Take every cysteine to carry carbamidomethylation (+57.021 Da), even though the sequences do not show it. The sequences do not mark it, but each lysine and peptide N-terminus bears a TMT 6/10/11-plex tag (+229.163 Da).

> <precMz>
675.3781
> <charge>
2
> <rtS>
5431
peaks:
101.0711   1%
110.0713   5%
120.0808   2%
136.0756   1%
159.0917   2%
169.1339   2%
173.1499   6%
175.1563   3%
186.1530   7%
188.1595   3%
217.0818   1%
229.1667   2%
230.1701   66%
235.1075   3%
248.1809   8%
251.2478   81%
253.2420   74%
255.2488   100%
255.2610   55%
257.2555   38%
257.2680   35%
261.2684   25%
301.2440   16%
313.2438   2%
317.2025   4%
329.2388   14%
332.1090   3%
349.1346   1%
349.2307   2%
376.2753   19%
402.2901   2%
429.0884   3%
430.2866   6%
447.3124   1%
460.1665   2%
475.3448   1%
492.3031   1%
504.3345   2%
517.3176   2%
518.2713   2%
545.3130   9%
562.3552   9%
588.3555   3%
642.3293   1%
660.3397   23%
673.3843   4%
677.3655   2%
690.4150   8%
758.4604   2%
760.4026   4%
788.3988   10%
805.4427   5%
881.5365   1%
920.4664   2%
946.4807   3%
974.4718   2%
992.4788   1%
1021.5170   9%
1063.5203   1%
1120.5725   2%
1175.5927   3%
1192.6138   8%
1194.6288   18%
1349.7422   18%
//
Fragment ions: 101.0711 (Imm-Q) | 159.0917 (Imm-W) | 230.1701 (cleaved tag) | 301.2440 (a1) | 329.2388 (b1) | 376.2753 (y1) | 402.2901 (a2) | 430.2866 (b2) | 517.3176 (a3) | 545.3130 (b3) | 562.3552 (y2) | 642.3293 (b4-H2O) | 660.3397 (b4) | 673.3843 (y3-NH3) | 690.4150 (y3) | 760.4026 (a5) | 788.3988 (b5) | 805.4427 (y4) | 920.4664 (y5) | 946.4807 (a6) | 974.4718 (b6) | 1021.5170 (y6) | 1349.7422 (parent)
Suggested sequence: VTDDQWK (99%)
Molecular formula: C55[13C]8H98N12[15N]2O18
Share of listed intensity explained: 31%
Bonds covered: 6 of 6
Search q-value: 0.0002
Source protein: 2,4-dienoyl-CoA reductase [(3E)-enoyl-CoA-producing], mitochondrial (A0A3Q2GQQ0)
Location: 331-337

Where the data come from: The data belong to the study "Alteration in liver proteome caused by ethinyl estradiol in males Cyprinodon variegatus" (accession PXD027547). Taxonomy: Cyprinodon variegatus. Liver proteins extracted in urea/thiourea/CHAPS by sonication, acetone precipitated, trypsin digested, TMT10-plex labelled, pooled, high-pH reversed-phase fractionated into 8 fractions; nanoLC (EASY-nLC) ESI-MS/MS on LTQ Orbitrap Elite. Sample conditions: run type: fraction series; material: liver; sex: male; TMT mix: 5 ethinyl estradiol 100 ng/L pools and 5 solvent control (DMSO) pools; time: 7 days exposure. Proteolysis: trypsin. Recorded on LTQ Orbitrap Elite.